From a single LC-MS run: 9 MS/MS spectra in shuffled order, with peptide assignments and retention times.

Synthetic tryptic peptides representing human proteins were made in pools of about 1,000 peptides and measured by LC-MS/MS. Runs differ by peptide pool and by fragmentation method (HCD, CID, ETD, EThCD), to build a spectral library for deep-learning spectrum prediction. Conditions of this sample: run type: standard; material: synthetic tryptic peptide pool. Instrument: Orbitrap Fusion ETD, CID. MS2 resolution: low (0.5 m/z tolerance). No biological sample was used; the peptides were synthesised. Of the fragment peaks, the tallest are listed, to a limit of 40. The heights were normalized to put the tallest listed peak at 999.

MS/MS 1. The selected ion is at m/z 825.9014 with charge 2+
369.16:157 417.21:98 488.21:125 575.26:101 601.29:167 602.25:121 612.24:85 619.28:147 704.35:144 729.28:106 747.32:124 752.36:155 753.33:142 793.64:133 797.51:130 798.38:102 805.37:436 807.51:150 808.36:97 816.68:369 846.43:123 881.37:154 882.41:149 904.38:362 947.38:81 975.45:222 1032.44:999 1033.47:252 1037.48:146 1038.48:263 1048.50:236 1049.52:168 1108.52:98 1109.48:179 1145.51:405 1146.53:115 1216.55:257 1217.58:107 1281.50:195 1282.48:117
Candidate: SM[Oxidation]SLALGAVTEEEAAR
Conf.: 0.99
Alternative assignments: -
Assignments: b4-H2O at 417.21 | b5-H2O at 488.21 | y5 at 575.26 | b6-H2O at 601.29 | b6 at 619.28 | y6 at 704.35 | b8-H2O at 729.28 | b8 at 747.32 | y7 at 805.37 | precursor-H2O^2 at 816.68 | b9 at 846.43 | y8 at 904.38 | b10 at 947.38 | y9 at 975.45 | y10 at 1032.44 | y10+i at 1033.47 | a11 at 1048.50 | y11 at 1145.51 | y11+i at 1146.53 | y12 at 1216.55 | y12+i at 1217.58
Retention time: 34.2 min

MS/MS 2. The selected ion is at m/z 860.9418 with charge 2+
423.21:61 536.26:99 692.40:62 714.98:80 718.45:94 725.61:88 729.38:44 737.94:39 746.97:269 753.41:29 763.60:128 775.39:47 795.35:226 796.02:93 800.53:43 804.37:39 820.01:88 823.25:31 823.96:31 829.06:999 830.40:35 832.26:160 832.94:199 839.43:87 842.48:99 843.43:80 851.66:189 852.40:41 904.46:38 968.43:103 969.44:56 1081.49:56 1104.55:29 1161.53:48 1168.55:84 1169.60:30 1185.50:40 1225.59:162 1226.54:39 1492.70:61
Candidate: MPGPLGSLEM[Oxidation]GVLTFR
Conf.: 0.99
Alternative assignments: -
Assignments: y3 at 423.21 | y4 at 536.26 | y6 at 692.40 | y13^2 at 718.45 | y14-H2O^2 at 737.94 | y14^2 at 746.97 | b8 at 753.41 | y15^2 at 795.35 | y7 at 839.43 | precursor-H2O^2 at 851.66 | y8 at 968.43 | y8+i at 969.44 | y9 at 1081.49 | y10 at 1168.55 | y10+i at 1169.60 | b12 at 1185.50 | y11 at 1225.59 | y11+i at 1226.54 | y14 at 1492.70
Retention time: 54.6 min

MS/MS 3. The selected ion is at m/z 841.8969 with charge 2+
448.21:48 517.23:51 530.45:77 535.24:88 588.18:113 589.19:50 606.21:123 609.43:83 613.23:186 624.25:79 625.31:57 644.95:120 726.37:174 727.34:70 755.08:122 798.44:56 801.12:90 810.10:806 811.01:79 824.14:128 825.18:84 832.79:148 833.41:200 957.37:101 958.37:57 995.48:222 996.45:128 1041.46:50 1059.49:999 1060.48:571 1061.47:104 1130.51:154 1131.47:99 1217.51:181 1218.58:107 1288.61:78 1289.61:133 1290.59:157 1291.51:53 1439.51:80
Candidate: SSGYASAPHVTM[Oxidation]FSPK
Conf.: 0.99
Alternative assignments: -
Assignments: b5-H2O at 448.21 | y9^2 at 530.45 | b6-H2O at 535.24 | b7-H2O at 606.21 | y11^2 at 609.43 | b7 at 624.25 | y12^2 at 644.95 | y6 at 726.37 | y6+i at 727.34 | y14^2 at 755.08 | y15^2 at 798.44 | precursor-H2O^2 at 832.79 | b10 at 957.37 | b10+i at 958.37 | y9-H2O at 1041.46 | y9 at 1059.49 | y9+i at 1060.48 | y10 at 1130.51 | y10+i at 1131.47 | y11 at 1217.51 | y11+i at 1218.58 | y12 at 1288.61 | b14 at 1439.51
Retention time: 26.1 min

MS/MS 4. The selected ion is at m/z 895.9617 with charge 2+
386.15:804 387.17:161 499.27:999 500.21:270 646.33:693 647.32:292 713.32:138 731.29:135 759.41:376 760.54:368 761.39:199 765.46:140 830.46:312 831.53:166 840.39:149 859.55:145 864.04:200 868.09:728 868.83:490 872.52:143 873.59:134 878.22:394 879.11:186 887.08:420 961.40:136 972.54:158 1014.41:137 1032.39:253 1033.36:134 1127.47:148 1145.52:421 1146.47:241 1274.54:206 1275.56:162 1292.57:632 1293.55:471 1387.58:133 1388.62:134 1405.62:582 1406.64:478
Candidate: EMLETSQAAALFLPNR
Conf.: 0.99
Alternative assignments: -
Assignments: y3 at 386.15 | y3+i at 387.17 | y4 at 499.27 | y4+i at 500.21 | y5 at 646.33 | y5+i at 647.32 | y6 at 759.41 | y7 at 830.46 | precursor-H2O^2 at 887.08 | b9 at 961.40 | y9 at 972.54 | b10-H2O at 1014.41 | b10 at 1032.39 | b10+i at 1033.36 | b11-H2O at 1127.47 | b11 at 1145.52 | b11+i at 1146.47 | b12-H2O at 1274.54 | b12 at 1292.57 | b12+i at 1293.55 | b13-H2O at 1387.58 | b13-NH3 at 1388.62 | b13 at 1405.62 | b13+i at 1406.64
Retention time: 46.5 min

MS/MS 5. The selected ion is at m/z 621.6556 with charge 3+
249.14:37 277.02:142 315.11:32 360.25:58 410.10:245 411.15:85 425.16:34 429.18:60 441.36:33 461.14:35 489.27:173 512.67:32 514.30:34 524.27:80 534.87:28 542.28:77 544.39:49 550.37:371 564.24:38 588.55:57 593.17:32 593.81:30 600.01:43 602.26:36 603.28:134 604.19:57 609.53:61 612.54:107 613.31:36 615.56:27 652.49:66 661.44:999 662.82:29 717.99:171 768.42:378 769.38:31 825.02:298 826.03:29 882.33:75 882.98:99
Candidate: VDITLPHNEANSHIFR
Conf.: 0.99
Alternative assignments: -
Assignments: b4 at 429.18 | b5-H2O at 524.27 | b5 at 542.28 | y14^3 at 550.37 | b11^2 at 603.28 | y10^2 at 612.54 | y11^2 at 661.44 | y12^2 at 717.99 | y13^2 at 768.42 | y14^2 at 825.02
Retention time: 32.4 min

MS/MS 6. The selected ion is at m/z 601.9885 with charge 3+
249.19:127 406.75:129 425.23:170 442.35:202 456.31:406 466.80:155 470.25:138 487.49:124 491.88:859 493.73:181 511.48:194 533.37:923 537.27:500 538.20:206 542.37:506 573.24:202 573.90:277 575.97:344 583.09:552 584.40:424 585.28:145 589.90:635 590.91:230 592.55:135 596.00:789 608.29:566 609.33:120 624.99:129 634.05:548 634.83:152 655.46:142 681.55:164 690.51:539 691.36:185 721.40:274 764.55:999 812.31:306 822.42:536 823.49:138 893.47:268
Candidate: [Gln->pyro-Glu]-QEALLHHVATIANTFR
Conf.: 0.99
Alternative assignments: -
Assignments: b7^2 at 406.75 | b4 at 425.23 | b8^2 at 456.31 | b9^2 at 491.88 | b10-H2O^2 at 533.37 | y4 at 537.27 | b10^2 at 542.37 | b11-H2O^2 at 589.90 | precursor-H2O^3 at 596.00 | y5 at 608.29 | y5+i at 609.33 | y11-H2O^2 at 624.99 | y11^2 at 634.05 | y12-H2O^2 at 681.55 | y12^2 at 690.51 | y6 at 721.40 | b7 at 812.31 | y7 at 822.42 | y7+i at 823.49 | y8 at 893.47
Retention time: 48.0 min

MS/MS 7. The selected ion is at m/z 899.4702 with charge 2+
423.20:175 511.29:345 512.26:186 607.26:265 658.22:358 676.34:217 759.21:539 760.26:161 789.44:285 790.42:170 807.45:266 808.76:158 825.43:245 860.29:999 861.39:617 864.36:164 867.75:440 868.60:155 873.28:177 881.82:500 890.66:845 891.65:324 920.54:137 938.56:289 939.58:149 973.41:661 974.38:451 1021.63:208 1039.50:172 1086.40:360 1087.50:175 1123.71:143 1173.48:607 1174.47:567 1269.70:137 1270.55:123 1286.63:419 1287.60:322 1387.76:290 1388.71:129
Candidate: APELTLSLLTTM[Oxidation]YNSK
Conf.: 0.99
Alternative assignments: -
Assignments: y4 at 511.29 | b5 at 512.26 | b6-H2O at 607.26 | y5 at 658.22 | y6 at 759.21 | y6+i at 760.26 | b8-H2O at 807.45 | b8 at 825.43 | y7 at 860.29 | y7+i at 861.39 | y15^2 at 864.36 | precursor-H2O^2 at 890.66 | b9-H2O at 920.54 | b9 at 938.56 | b9+i at 939.58 | y8 at 973.41 | y8+i at 974.38 | b10-H2O at 1021.63 | b10 at 1039.50 | y9 at 1086.40 | y9+i at 1087.50 | y10 at 1173.48 | y10+i at 1174.47 | b12-H2O at 1269.70 | b12-H2O+i at 1270.55 | y11 at 1286.63 | y12 at 1387.76 | y12+i at 1388.71
Retention time: 47.4 min

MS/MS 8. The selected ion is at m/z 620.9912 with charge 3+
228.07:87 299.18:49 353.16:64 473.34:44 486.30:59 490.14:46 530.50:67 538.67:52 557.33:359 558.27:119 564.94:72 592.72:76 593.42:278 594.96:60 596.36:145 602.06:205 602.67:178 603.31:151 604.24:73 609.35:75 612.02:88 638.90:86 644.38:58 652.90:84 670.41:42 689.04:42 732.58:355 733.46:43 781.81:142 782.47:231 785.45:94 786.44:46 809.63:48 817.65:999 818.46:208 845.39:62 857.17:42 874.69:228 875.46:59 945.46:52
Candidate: LNAVSHFFC[Carbamidomethyl]DIPSLLK
Conf.: 0.90
Alternative assignments: -
Assignments: b2 at 228.07 | b3 at 299.18 | y8^2 at 473.34 | y5 at 557.33 | y5+i at 558.27 | b10^2 at 596.36 | b11^2 at 652.90 | y6 at 670.41 | y11^2 at 689.04 | y12^2 at 732.58 | y13^2 at 781.81 | y7 at 785.45 | y7+i at 786.44 | y14^2 at 817.65 | y15^2 at 874.69 | y8 at 945.46
Retention time: 55.9 min

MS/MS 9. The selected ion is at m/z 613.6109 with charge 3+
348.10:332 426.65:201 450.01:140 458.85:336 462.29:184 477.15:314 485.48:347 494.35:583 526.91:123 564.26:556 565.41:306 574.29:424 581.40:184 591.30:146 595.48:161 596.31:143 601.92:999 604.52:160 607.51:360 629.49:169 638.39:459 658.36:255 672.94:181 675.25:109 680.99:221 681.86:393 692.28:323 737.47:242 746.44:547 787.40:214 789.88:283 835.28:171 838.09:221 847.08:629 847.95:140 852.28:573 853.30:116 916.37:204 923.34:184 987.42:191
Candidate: KQNSSIEEAC[Carbamidomethyl]QSESNK
Conf.: 0.99
Alternative assignments: -
Assignments: y3 at 348.10 | y7^2 at 426.65 | b8^2 at 458.85 | y8^2 at 462.29 | y4 at 477.15 | b9^2 at 494.35 | y9^2 at 526.91 | y5 at 564.26 | b10^2 at 574.29 | y10^2 at 591.30 | precursor-H2O^3 at 607.51 | b11^2 at 638.39 | b6 at 658.36 | b12-H2O^2 at 672.94 | y6-NH3 at 675.25 | b12^2 at 681.86 | y6 at 692.28 | b13-H2O^2 at 737.47 | b13^2 at 746.44 | b7 at 787.40 | b14^2 at 789.88 | y7-NH3 at 835.28 | b15^2 at 847.08 | y7 at 852.28 | y7+i at 853.30 | b8 at 916.37 | y8 at 923.34 | b9 at 987.42
Retention time: 13.4 min